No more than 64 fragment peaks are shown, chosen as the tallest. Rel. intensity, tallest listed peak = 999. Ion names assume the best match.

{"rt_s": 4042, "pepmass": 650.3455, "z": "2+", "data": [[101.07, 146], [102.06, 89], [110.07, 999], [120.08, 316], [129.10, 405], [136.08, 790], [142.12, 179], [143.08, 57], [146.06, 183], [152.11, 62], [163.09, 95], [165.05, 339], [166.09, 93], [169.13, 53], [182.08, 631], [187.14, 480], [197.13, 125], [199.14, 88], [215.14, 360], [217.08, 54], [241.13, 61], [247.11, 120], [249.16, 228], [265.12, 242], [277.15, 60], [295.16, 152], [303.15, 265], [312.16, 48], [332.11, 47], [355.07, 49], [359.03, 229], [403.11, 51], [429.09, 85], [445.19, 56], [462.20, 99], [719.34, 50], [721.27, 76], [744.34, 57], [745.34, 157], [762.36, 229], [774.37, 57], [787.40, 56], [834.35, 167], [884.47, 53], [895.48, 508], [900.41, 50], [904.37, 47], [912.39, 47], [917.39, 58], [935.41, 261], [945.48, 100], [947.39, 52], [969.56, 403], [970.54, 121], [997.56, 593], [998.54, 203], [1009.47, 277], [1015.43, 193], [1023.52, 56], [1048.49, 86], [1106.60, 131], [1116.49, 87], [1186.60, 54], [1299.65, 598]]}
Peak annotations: imm. Q at 101.07 | imm. E at 102.06 | imm. H at 110.07 | imm. F at 120.08 | imm. Y at 136.08 | y1 at 166.09 | a2 at 249.16 | b2 at 277.15 | y2 at 303.15 | b6 at 787.40 | b7 at 884.47 | y7 at 895.48 | a8 at 969.56 | b8 at 997.56 | y8 at 1023.52 | y9 at 1186.60
Peptide matches:
#1 IYQPREPLHF [99%]
Mods: none; Formula: C62H90N16O15; Bond coverage: 7 of 9; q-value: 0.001; Protein: Breast cancer type 2 susceptibility protein (BRCA2, P51587); Observed mass: 1298.676 Da; Residues the ladder does not order: P4-E6

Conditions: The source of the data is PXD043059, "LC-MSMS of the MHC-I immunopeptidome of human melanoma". Sampled organism(s): Homo sapiens. Sample details: extract: MHC class I immunoprecipitated peptides. Digestion protocol: none (no protease). The experiment used orbitrap as its mass spectrometer.